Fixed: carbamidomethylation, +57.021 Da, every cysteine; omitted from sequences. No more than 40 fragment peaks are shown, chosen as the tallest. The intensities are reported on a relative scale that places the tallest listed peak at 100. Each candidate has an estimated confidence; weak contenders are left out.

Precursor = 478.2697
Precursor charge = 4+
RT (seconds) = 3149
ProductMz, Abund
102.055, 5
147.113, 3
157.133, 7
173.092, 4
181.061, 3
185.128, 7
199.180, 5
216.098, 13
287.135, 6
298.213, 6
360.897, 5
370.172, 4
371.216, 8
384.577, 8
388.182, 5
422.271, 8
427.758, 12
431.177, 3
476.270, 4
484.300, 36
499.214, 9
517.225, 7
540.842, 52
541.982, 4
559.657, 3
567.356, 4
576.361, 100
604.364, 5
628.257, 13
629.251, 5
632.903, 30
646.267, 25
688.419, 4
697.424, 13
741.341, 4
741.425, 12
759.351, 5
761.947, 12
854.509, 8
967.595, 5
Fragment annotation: E immonium (102.055) | y1 (147.113) | int LA-CO (157.133) | y3-H2O 2+ (173.092) | int LA (185.128) | b2 (216.098) | b3 (287.135) | int LAI (298.213) | y9 3+ (360.897) | b4-H2O (370.172) | y6 2+ (371.216) | y10 3+ (384.577) | b4 (388.182) | y11 3+ (422.271) | y7 2+ (427.758) | int ATEE (431.177) | y4 (476.270) | y8 2+ (484.300) | b5-H2O (499.214) | b5 (517.225) | y9 2+ (540.842) | y14 3+ (541.982) | y10-H2O 2+ (567.356) | y10 2+ (576.361) | y5 (604.364) | b6-H2O (628.257) | y11 2+ (632.903) | b6 (646.267) | y12-H2O 2+ (688.419) | y12 2+ (697.424) | b7-H2O (741.341) | y6 (741.425) | b7 (759.351) | y13 2+ (761.947) | y7 (854.509) | y8 (967.595)
Putative peptide: SQATEELAILIHKLSEK
P(correct): 0.99
PTMs: none
Intensity explained: 96%
Cleavages seen: 13 of 16
Observed mass: 1909.050 Da
Residues the ladder does not order: S1-Q2, L14-E16

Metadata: Experimental condition: run type: standard. Acquired with HCD fragmentation. The peptides are synthetic standards.